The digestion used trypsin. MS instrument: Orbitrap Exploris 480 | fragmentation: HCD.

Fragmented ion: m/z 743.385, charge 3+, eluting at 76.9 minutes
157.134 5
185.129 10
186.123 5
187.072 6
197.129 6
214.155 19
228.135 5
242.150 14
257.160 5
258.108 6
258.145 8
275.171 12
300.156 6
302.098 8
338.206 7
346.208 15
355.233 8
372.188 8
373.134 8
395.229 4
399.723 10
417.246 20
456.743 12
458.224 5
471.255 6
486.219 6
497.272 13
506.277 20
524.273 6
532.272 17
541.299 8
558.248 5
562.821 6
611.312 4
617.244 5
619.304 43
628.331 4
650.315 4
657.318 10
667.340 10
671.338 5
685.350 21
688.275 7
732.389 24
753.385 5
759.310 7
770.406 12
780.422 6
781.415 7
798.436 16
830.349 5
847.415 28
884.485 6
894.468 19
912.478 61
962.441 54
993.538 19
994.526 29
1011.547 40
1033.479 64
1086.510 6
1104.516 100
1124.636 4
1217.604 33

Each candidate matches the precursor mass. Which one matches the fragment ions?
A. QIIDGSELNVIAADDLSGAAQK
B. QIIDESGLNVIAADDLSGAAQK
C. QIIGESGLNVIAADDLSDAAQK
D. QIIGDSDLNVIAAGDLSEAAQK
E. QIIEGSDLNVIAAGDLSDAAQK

C, namely QIIGESGLNVIAADDLSDAAQK. Matched b and y ions by option: 5 for A, 5 for B, 20 for C, 5 for D and 11 for E.

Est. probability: 99%
Explained peaks:
- y2, 275.171
- y3, 346.208
- y4, 417.246
- y5, 532.272
- y6, 619.304
- y7, 732.389
- y8, 847.415
- y9, 962.441
- y10, 1033.479
- y11, 1104.516
- y12, 1217.604
- b2, 242.150
- b3, 355.233
- b5, 541.299
- b6, 628.331
- b7, 685.350
- b8, 798.436
- b9, 912.478
- b10, 1011.547
- b11, 1124.636
- y2-H2O, 257.160
- y2-NH3, 258.145
- y11-H2O, 1086.510
- b3-NH3, 338.206
- b4-NH3, 395.229
- b5-NH3, 524.273
- b7-H2O, 667.340
- b8-H2O, 780.422
- b8-NH3, 781.415
- b9-H2O, 894.468
- b10-H2O, 993.538
- b10-NH3, 994.526
- a2, 214.155
- a9, 884.485
- internal IA-CO, 157.134
- internal IA, 185.129
- internal GE, 187.072
- internal LN, 228.135
- internal AAD, 258.108
- internal IGE, 300.156
- internal ADD, 302.098
- internal SGLN, 372.188
- internal AADD, 373.134